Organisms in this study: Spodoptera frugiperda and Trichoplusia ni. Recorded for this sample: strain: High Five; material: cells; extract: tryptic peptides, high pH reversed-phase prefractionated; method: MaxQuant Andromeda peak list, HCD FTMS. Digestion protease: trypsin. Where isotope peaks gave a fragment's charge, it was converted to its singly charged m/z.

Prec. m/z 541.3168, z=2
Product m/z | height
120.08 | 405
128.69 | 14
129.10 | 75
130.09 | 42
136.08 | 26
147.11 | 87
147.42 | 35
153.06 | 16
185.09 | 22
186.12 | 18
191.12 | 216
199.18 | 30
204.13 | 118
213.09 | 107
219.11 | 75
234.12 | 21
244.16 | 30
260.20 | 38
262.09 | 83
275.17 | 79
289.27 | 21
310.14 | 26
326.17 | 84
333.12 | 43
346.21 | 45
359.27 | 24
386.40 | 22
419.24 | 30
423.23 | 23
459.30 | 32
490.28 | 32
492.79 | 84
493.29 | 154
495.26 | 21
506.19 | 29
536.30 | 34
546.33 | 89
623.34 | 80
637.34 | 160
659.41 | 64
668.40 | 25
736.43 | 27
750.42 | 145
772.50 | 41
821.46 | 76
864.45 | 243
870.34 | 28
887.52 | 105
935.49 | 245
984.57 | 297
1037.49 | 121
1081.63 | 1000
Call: PPDLLSIAAGK [near certain]
Chemical formula: C49H84N12O15
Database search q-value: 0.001
From protein: GCS light chain (LOC113494198, A0A7E5VIQ1)
Specificity: one end was not made by the enzyme
Labelled peaks: 147.11 = y1, 204.13 = y2, 275.17 = y3, 346.21 = y4, 459.30 = y5, 546.33 = y6, 659.41 = y7, 772.50 = y8, 887.52 = y9, 984.57 = y10, 492.79 = y10++, 310.14 = b3, 423.23 = b4, 536.30 = b5, 623.34 = b6, 736.43 = b7, 129.10 = y1-H2O, 130.09 = y1-NH3, 186.12 = y2-H2O, 1081.63 = precursor, 326.17 = int. PDL